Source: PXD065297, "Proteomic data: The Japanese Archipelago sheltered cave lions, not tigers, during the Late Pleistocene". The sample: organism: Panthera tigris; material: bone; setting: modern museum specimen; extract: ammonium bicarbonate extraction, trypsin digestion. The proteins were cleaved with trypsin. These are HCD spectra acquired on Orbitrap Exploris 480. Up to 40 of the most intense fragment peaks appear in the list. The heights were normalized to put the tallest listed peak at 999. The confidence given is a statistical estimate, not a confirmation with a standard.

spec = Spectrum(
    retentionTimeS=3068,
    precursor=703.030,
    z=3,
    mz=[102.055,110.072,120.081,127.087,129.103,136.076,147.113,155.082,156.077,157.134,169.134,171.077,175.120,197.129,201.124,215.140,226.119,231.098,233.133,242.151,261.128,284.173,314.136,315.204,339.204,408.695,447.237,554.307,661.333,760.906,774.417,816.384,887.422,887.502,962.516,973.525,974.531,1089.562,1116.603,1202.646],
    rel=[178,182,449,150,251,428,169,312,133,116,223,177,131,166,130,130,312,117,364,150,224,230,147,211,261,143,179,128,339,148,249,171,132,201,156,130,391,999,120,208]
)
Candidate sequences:
* M[Oxidation]LTELETAIN[Deamidated]SLIDVYHK (0.99)
Mods: oxidation on M1 and deamidation on N10 | Chemical formula: C93H151N21O32S | Calculated monoisotopic mass: 2106.0555 Da | Intensity explained: 60% | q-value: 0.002 | Neutral mass: 2106.068 Da
Peak assignments: 147.11 (y1); 284.17 (y2); 447.24 (y3); 661.33 (y5); 774.42 (y6); 887.50 (y7); 974.53 (y8); 1089.56 (y9); 1202.65 (y10); 261.13 (b2); 129.10 (y1-H2O); 197.13 (b2-CH4SO); 816.38 (b7-H2O); 887.42 (b8-H2O); 233.13 (a2); 201.12 (internal-SL); 215.14 (internal-LT); 231.10 (internal-TE); 102.06 (Imm-E); 110.07 (Imm-H); 136.08 (Imm-Y)